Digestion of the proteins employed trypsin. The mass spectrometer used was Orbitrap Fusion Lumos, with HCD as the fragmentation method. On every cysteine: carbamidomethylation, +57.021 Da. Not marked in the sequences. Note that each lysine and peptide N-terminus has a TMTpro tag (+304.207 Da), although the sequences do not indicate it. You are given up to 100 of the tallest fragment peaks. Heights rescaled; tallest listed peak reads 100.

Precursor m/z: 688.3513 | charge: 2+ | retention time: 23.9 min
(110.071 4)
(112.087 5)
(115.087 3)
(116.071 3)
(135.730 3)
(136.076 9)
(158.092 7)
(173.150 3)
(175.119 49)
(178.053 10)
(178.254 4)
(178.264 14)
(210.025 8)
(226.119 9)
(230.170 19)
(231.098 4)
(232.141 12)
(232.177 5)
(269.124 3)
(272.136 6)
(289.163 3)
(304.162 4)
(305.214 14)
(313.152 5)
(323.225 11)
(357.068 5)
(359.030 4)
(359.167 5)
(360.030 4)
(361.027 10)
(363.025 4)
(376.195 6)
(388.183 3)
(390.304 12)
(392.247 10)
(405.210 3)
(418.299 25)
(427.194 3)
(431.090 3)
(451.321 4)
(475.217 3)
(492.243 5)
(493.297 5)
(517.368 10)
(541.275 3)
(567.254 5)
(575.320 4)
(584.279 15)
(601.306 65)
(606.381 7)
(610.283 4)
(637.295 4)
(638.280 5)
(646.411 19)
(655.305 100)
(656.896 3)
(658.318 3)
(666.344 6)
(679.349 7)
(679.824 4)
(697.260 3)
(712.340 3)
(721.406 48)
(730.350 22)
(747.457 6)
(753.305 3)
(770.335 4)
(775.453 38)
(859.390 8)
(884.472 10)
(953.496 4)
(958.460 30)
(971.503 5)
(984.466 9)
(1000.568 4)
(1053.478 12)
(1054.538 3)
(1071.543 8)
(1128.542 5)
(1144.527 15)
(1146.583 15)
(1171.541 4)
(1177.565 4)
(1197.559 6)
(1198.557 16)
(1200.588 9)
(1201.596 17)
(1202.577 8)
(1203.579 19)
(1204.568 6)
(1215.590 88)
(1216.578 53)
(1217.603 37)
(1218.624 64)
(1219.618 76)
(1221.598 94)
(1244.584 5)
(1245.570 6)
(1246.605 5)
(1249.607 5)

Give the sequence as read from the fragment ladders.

Given a precursor m/z of 688.3513 and a charge of 2+, the neutral mass equals 1374.688 Da.

We read the y series from the C-terminus, starting from water plus a proton (19.018):
y1 175.119: +156.101 = R
y2 304.162: +129.043 = E
y3 405.210: +101.048 = T
y4 492.243: +87.033 = S
y5 655.305: +163.062 = Y
y6 770.335: +115.030 = D
y8 984.466: +214.131 = possibly L/I + T (order not shown)
Taking the last y ion from MH+ leaves 391.23 = S with the terminal +304.21

The b series is read from the N-terminus and starts from a proton (1.007):
b1 392.247: +391.240 = S with the terminal +304.21
b2 493.297: +101.050 = T
b3 606.381: +113.084 = L/I
b4 721.406: +115.025 = D
b5 884.472: +163.066 = Y
b6 971.503: +87.031 = S
b8 1201.596: +230.093 = possibly E + T, or M + V (order not shown)
End of the b ladder to MH+ - H2O: 156.09 = R

Matched peptide: STLDYSTER. Calculated mass: 1374.695 Da. Caveat: nothing in these steps tells L from I.

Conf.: highly likely, 90%
Peaks accounted for: 112.087 -> imm(R-NH3); 136.076 -> imm(Y); 158.092 -> y1-NH3; 175.119 -> y1; 304.162 -> y2; 305.214 -> intact tag; 388.183 -> y3-NH3; 392.247 -> b1; 405.210 -> y3; 475.217 -> y4-NH3; 492.243 -> y4; 493.297 -> b2; 606.381 -> b3; 637.295 -> y5-H2O; 638.280 -> y5-NH3; 655.305 -> y5; 679.349 -> prec-H2O++; 721.406 -> b4; 753.305 -> y6-NH3; 770.335 -> y6; 884.472 -> b5; 953.496 -> b6-H2O; 971.503 -> b6; 984.466 -> y8; 1054.538 -> b7-H2O; 1201.596 -> b8
Further peaks fit a co-eluting peptide: IVEEPQSNR, 2+, precursor 688.38. Ions: 289.163 -> y2; 376.195 -> y3; 517.368 -> b2; 601.306 -> y5; 646.411 -> b3; 730.350 -> y6; 775.453 -> b4; 859.390 -> y7; 958.460 -> y8; 1000.568 -> b6